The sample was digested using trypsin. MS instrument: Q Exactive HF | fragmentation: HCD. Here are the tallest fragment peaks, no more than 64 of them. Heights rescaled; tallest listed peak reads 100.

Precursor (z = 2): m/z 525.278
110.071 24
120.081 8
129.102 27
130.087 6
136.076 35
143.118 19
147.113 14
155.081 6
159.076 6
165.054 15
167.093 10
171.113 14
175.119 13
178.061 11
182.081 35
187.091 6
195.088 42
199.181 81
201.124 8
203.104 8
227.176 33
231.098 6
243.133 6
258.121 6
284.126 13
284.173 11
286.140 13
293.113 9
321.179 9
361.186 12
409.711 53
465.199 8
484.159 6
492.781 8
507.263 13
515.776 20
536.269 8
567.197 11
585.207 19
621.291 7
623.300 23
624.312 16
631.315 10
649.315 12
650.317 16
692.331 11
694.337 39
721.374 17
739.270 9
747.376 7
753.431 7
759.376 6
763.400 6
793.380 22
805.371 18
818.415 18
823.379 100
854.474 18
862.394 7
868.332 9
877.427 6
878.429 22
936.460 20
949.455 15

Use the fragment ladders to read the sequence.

The uncharged mass of the precursor at m/z 525.278 (2+) is 1048.541 Da.

From the C-terminus, the y series, with water plus one proton (19.018) as its origin:
y1 147.113: +128.095 = K
y3 321.179: +174.066 = tentatively S + S
y5 536.269: +215.090 = possibly N + T, or Q + S (order not shown)
y6 623.300: +87.031 = S
y7 694.337: +71.037 = A
y8 823.379: +129.042 = E
y9 936.460: +113.081 = L/I
Subtract the last y ion from the whole peptide (MH+): 113.09 = L/I

Putting the steps together: LLEAS[215.090][174.066]K. This is not a full sequence. L stands for leucine or isoleucine, which have the same mass.

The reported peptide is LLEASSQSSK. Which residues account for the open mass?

215.090 Da is SQ, whose residues add up to 215.091.
174.066 Da is SS, whose residues add up to 174.064.
Whole peptide: calculated 1048.540 Da, measured 1048.541.

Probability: 99%
Labelled peaks: 129.102: y1-H2O; 130.087: y1-NH3; 147.113: y1; 199.181: a2; 227.176: b2; 321.179: y3; 536.269: y5; 623.300: y6; 694.337: y7; 805.371: y8-H2O; 823.379: y8; 936.460: y9